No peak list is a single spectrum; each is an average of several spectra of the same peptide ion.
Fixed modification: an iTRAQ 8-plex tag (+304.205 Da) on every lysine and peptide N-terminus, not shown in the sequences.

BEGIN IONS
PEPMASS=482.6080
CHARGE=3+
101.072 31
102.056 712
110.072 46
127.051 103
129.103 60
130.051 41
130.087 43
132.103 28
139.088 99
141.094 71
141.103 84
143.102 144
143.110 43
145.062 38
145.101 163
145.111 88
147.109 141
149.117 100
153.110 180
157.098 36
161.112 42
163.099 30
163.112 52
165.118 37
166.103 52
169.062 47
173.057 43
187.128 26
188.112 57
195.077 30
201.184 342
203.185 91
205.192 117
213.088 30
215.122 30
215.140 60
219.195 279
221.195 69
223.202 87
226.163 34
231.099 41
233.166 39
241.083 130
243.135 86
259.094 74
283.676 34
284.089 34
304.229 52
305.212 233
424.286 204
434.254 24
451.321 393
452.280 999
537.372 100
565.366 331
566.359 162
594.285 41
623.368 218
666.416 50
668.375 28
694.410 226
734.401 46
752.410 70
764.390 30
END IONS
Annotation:
mz,ion
451.32,y1 +K
226.16,y1²⁺
283.68,y2²⁺ +D
623.37,y3 +G
752.41,y4 +E
452.28,b1 +F
565.37,b2 +L
694.41,b3 +E
734.40,y4-H2O
424.29,a1
537.37,a2
666.42,a3
102.06,immonium E
305.21,tag ion
Matches:
- FLEEGDK [confident]
PTMs: only the fixed ones | Formula: C51[13C]14H104N14[15N]2O20 | Monoisotopic mass: 1444.8023 Da | Bond coverage: 6 of 6 | Source protein: Translation initiation factor IF-3 (infC, P0A707) | Residues: 117-123 | Order not shown by the fragments: none

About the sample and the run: Species sampled: Escherichia coli. The technique used to fragment the peptides was HCD.